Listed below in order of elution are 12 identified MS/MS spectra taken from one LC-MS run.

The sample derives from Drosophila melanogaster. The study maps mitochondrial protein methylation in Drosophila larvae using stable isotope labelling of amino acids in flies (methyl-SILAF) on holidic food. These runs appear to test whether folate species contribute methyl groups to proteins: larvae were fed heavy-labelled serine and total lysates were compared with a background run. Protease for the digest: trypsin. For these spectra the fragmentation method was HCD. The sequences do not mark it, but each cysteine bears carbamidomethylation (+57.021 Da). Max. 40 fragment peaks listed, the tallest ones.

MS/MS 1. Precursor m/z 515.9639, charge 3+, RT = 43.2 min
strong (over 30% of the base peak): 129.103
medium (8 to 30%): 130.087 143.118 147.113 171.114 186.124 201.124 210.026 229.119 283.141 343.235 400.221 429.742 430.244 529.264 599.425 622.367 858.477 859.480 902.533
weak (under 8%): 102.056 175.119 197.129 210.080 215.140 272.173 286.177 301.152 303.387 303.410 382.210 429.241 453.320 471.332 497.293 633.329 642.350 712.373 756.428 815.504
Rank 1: DGKVEISSEKKPVK picked at isotope +2
Estimated confidence: 99%
Matched intensity: 54%
Cleavages seen: 9 of 13
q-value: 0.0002
Assigned peaks: 102.056 = Imm-E; 129.103 = y1-H2O; 130.087 = y1-NH3; 147.113 = y1; 283.141 = b3-H2O; 301.152 = b3; 343.235 = y3; 382.210 = b4-H2O; 400.221 = b4; 453.320 = y4-H2O; 471.332 = y4; 529.264 = b5; 599.425 = y5; 622.367 = y11++; 642.350 = b6; 815.504 = y7; 902.533 = y8

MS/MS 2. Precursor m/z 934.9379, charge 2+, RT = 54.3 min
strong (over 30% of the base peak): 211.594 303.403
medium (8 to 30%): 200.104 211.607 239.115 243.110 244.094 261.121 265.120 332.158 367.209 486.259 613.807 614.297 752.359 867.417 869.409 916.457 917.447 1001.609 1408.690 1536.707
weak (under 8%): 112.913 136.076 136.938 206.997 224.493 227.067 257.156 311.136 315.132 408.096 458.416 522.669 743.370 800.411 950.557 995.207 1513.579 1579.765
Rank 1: THKHPAQDDLTYEAQN picked at isotope +1
Estimated confidence: 90%
Matched intensity: 32%
Cleavages seen: 5 of 15
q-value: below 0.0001
Assigned peaks: 136.076 = Imm-Y; 239.115 = b2; 243.110 = y2-H2O; 244.094 = y2-NH3; 261.121 = y2; 315.132 = y3-NH3; 332.158 = y3; 367.209 = b3; 486.259 = b4-H2O; 613.807 = b11-H2O++; 614.297 = b11-NH3++; 800.411 = b7; 1536.707 = b13

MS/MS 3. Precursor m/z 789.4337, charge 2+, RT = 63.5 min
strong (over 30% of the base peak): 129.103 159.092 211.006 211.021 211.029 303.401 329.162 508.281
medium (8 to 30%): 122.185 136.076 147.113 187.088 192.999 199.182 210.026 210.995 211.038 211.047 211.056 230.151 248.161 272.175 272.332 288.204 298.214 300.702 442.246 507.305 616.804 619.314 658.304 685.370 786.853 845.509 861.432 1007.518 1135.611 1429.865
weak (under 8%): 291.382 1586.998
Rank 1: AAWLKDQKQPYTK picked at isotope +1
Estimated confidence: 99%
Matched intensity: 40%
Cleavages seen: 7 of 12
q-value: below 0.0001
Assigned peaks: 129.103 = y1-H2O; 136.076 = Imm-Y; 147.113 = y1; 159.092 = Imm-W; 230.151 = y2-H2O; 248.161 = y2; 329.162 = b3; 442.246 = b4; 508.281 = y4; 619.314 = y5-NH3; 685.370 = b6; 1007.518 = y8; 1135.611 = y9

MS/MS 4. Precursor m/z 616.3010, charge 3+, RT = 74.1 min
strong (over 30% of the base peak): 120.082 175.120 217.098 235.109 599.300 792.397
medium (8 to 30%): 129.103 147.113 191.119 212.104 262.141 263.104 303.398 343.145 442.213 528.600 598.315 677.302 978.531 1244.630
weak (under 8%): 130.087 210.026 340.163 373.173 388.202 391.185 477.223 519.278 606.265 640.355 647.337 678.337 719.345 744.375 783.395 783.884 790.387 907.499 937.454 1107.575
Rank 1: FDPNQHEALFQKEDK picked at isotope +1
Estimated confidence: 99%
Matched intensity: 65%
Cleavages seen: 10 of 14
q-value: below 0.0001
Assigned peaks: 120.082 = Imm-F; 129.103 = y1-H2O; 130.087 = y1-NH3; 147.113 = y1; 212.104 = int(PN); 235.109 = a2; 262.141 = y2; 263.104 = b2; 340.163 = int(PNQ); 373.173 = y3-H2O; 391.185 = y3; 477.223 = int(PNQH); 519.278 = y4; 528.600 = y13+++; 606.265 = int(PNQHE); 647.337 = y5; 677.302 = int(PNQHEA); 678.337 = y11-NH3++; 719.345 = b12-H2O++; 783.395 = y13-H2O++; 792.397 = y13++; 907.499 = y7; 978.531 = y8; 1107.575 = y9; 1244.630 = y10

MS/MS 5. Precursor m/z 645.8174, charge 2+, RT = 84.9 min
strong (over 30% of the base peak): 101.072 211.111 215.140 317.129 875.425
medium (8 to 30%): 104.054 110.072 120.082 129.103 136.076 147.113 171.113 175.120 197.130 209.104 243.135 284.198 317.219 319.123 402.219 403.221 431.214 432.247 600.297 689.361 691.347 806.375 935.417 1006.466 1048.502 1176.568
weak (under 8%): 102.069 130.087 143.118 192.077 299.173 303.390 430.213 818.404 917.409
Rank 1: EIIEDMQN(deam)GIK
Estimated confidence: 99%
Matched intensity: 43%
Cleavages seen: 7 of 10
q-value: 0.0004
Assigned peaks: 101.072 = Imm-Q; 104.054 = Imm-M; 129.103 = y1-H2O; 130.087 = y1-NH3; 147.113 = y1; 215.140 = a2; 243.135 = b2; 317.219 = y3; 432.247 = y4; 691.347 = y6; 806.375 = y7; 917.409 = y8-H2O; 935.417 = y8; 1048.502 = y9

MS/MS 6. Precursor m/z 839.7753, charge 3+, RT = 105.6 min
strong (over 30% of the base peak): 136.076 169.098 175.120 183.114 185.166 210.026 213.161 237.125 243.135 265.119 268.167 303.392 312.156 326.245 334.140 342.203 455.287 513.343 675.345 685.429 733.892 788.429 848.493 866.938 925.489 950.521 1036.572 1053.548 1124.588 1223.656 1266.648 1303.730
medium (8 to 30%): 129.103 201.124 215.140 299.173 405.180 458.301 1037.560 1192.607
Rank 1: TYSAPAVSTYTAPAVSTYTAPVVAK picked at isotope +1
Estimated confidence: 90%
Matched intensity: 32%
Cleavages seen: 6 of 24
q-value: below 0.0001
Assigned peaks: 129.103 = y1-H2O; 136.076 = Imm-Y; 201.124 = y2-NH3; 237.125 = a2; 265.119 = b2; 268.167 = int(PAV); 334.140 = b3-H2O; 405.180 = b4-H2O; 513.343 = y5; 685.429 = y7; 848.493 = y8; 1036.572 = y10; 1303.730 = y13

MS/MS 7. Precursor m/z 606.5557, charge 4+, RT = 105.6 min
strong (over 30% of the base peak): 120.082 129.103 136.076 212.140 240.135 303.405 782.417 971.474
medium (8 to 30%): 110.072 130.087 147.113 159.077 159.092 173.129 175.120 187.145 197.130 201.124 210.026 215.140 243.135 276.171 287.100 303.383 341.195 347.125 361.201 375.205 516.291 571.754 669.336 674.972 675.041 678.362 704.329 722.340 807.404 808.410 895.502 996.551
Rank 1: FKESETLSAGNDFTIINVDGHK picked at isotope +1
Estimated confidence: 85%
Matched intensity: 35%
Cleavages seen: 8 of 21
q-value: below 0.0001
Assigned peaks: 110.072 = Imm-H; 120.082 = Imm-F; 129.103 = y1-H2O; 130.087 = y1-NH3; 147.113 = y1; 276.171 = b2; 287.100 = int(GND); 341.195 = y3; 669.336 = y6; 704.329 = b6-H2O; 722.340 = b6; 782.417 = y7; 895.502 = y8; 996.551 = y9

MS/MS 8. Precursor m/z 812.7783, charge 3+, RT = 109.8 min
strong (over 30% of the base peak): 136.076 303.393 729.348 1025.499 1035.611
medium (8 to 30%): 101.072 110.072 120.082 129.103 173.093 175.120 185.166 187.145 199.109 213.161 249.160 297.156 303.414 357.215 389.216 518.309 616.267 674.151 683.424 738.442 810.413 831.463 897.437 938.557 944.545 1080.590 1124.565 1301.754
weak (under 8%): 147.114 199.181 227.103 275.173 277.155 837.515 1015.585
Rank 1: YIPPEEYLPAQVPTVANLHKR picked at isotope +1
Estimated confidence: 85%
Matched intensity: 52%
Cleavages seen: 7 of 20
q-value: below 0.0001
Assigned peaks: 101.072 = Imm-Q; 110.072 = Imm-H; 136.076 = Imm-Y; 175.120 = y1; 199.109 = int(PT); 227.103 = int(PE); 249.160 = a2; 277.155 = b2; 297.156 = int(PAQ); 518.309 = y9++; 616.267 = int(PPEEY); 729.348 = b6; 738.442 = y6; 837.515 = y7; 938.557 = y8; 1035.611 = y9

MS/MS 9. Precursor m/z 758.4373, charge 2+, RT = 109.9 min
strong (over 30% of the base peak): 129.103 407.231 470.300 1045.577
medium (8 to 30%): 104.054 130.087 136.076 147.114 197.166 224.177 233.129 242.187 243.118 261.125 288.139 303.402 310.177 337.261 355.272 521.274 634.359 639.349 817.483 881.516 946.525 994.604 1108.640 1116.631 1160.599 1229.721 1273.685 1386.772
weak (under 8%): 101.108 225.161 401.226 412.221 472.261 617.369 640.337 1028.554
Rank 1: KLLDPNSILNPYK picked at isotope +1
Estimated confidence: 99%
Matched intensity: 77%
Cleavages seen: 9 of 12
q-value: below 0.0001
Assigned peaks: 101.108 = a1; 129.103 = y1-H2O; 130.087 = y1-NH3; 136.076 = Imm-Y; 147.114 = y1; 224.177 = b2-H2O; 225.161 = b2-NH3; 233.129 = int(PY-CO); 242.187 = b2; 261.125 = int(PY); 310.177 = y2; 337.261 = b3-H2O; 355.272 = b3; 407.231 = y3; 412.221 = int(PNSI); 470.300 = b4; 521.274 = y4; 634.359 = y5; 639.349 = int(PNSILN); 881.516 = b8; 994.604 = b9; 1028.554 = y9-NH3; 1045.577 = y9; 1108.640 = b10; 1160.599 = y10; 1273.685 = y11; 1386.772 = y12

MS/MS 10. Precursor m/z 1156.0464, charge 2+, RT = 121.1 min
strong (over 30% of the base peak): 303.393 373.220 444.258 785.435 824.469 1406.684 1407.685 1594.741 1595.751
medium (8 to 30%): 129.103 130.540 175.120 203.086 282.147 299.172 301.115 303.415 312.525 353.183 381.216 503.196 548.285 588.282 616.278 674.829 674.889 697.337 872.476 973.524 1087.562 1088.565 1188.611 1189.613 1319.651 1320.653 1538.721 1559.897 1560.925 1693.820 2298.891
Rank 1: AMDQGLVGMSMTNTSPLMAPTR picked at isotope +2
Estimated confidence: 99%
Matched intensity: 65%
Cleavages seen: 14 of 21
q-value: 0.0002
Assigned peaks: 175.120 = y1; 203.086 = b2; 299.172 = int(QGL); 301.115 = int(DQG); 373.220 = y3; 444.258 = y4; 503.196 = b5; 588.282 = a6; 616.278 = b6; 697.337 = b7-H2O; 785.435 = y7; 872.476 = y8; 973.524 = y9; 1087.562 = y10; 1088.565 = y10 13C; 1188.611 = y11; 1189.613 = y11 13C; 1319.651 = y12; 1320.653 = y12 13C; 1406.684 = y13; 1407.685 = y13 13C; 1594.741 = y15; 1595.751 = y15 13C; 1693.820 = y16

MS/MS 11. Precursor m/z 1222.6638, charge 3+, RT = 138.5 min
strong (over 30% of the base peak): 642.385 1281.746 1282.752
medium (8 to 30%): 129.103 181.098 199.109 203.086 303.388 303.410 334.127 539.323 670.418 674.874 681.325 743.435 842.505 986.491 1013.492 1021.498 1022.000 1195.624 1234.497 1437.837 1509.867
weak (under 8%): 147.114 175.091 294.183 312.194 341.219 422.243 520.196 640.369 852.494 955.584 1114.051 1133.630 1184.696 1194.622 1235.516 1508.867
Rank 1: AMMADKDGYNHPLTLLAAGAIAGVPAASLVTPADVIK picked at isotope +3
Estimated confidence: 85%
Matched intensity: 76%
Cleavages seen: 14 of 36
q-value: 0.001
Assigned peaks: 129.103 = y1-H2O; 147.114 = y1; 175.091 = a2; 181.098 = int(TP-H2O); 199.109 = int(TP); 203.086 = b2; 294.183 = int(PLT-H2O); 312.194 = int(PLT); 334.127 = b3; 341.219 = int(IAGV); 520.196 = b5; 539.323 = int(PAASLV); 642.385 = y6; 743.435 = y7; 842.505 = y8; 955.584 = y9; 1021.498 = b20++; 1022.000 = b20++ 13C; 1184.696 = y12; 1234.497 = b11; 1281.746 = y13; 1282.752 = y13 13C; 1437.837 = y15; 1508.867 = y16; 1509.867 = y16 13C

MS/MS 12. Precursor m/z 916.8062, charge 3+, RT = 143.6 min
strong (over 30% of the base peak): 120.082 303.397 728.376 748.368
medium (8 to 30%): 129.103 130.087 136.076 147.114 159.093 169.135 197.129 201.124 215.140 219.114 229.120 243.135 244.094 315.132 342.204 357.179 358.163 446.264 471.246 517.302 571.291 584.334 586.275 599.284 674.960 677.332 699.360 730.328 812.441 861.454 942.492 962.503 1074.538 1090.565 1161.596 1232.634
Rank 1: LEDIDLIEINEAFAAQTLACADALK picked at isotope +1
Estimated confidence: 98%
Matched intensity: 62%
Cleavages seen: 16 of 24
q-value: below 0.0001
Assigned peaks: 120.082 = Imm-F; 129.103 = y1-H2O; 130.087 = y1-NH3; 147.114 = y1; 201.124 = int(DI-CO); 215.140 = a2; 219.114 = int(AF); 229.120 = int(DI); 243.135 = b2; 244.094 = int(NE); 315.132 = int(NEA); 342.204 = int(IDL); 357.179 = int(EIN); 358.163 = b3; 446.264 = y4; 471.246 = b4; 517.302 = y5; 586.275 = b5; 677.332 = y6; 699.360 = b6; 748.368 = y7; 812.441 = b7; 861.454 = y8; 962.503 = y9; 1090.565 = y10; 1161.596 = y11; 1232.634 = y12